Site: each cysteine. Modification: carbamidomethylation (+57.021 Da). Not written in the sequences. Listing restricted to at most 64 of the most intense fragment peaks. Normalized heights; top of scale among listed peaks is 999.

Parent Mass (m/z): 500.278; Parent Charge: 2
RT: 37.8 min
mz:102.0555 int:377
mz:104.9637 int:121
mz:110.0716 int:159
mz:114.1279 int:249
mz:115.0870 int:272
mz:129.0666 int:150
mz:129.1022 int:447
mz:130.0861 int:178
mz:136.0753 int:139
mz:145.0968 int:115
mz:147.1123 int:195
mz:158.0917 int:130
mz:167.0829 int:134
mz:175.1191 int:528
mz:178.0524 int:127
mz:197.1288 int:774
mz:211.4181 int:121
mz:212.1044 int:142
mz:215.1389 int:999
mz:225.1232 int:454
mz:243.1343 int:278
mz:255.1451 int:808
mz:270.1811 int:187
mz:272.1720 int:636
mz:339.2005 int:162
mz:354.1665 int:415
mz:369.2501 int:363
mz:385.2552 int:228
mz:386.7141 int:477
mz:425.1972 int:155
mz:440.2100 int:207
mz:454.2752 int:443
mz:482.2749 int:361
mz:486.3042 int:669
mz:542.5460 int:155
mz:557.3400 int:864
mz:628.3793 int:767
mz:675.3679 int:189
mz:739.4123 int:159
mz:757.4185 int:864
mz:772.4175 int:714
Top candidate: ELEAATIPR (secure, 99%)
Monoisotopic mass: 998.5397 Da; Bond coverage: 7 of 8; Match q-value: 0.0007
What each peak is: 102.0555 [a1] | 158.0917 [y1-NH3] | 175.1191 [y1] | 215.1389 [a2] | 225.1232 [b2-H2O] | 243.1343 [b2] | 255.1451 [y2-NH3] | 272.1720 [y2] | 354.1665 [b3-H2O] | 385.2552 [y3] | 486.3042 [y4] | 557.3400 [y5] | 628.3793 [y6] | 739.4123 [y7-H2O] | 757.4185 [y7]

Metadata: The protease used was trypsin.